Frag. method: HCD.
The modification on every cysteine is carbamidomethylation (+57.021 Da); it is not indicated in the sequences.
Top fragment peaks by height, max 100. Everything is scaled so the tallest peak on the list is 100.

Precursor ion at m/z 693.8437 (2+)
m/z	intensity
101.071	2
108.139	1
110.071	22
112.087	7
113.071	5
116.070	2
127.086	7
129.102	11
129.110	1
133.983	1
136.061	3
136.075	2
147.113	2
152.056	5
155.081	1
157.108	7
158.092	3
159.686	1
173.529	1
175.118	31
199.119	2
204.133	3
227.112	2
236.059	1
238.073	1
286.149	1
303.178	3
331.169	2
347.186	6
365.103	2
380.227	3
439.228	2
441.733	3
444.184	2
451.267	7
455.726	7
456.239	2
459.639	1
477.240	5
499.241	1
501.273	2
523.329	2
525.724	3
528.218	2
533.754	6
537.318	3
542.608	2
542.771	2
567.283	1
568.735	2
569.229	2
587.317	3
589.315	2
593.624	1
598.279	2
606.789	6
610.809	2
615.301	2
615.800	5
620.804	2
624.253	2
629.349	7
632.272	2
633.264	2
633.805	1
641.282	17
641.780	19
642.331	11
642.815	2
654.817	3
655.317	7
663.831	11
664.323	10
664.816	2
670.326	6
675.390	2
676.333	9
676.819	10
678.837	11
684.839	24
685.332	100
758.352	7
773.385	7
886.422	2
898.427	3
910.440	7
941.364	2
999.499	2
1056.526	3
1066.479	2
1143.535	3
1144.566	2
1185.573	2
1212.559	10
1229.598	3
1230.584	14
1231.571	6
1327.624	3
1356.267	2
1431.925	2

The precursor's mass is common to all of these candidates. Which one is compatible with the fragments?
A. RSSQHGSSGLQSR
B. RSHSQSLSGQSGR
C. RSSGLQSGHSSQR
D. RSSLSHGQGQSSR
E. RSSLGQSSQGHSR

(C)

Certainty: very high, 99%
Annotation: 175.118 y1 | 303.178 y2 | 477.240 y4 | 758.352 y7 | 886.422 y8 | 999.499 y9 | 1056.526 y10 | 1143.535 y11 | 1230.584 y12 | 615.800 y12++ | 331.169 b3 | 501.273 b5 | 629.349 b6 | 773.385 b8 | 910.440 b9 | 455.726 b9++ | 499.241 b10++ | 1212.559 b12 | 606.789 b12++ | 157.108 y1-H2O | 158.092 y1-NH3 | 286.149 y2-NH3 | 227.112 b2-NH3 | 533.754 b11-H2O++ | 598.279 b12-NH3++ | 684.839 precursor-H2O++ | 685.332 precursor-NH3++ | 101.071 immonium Q | 110.071 immonium H | 112.087 immonium R-NH3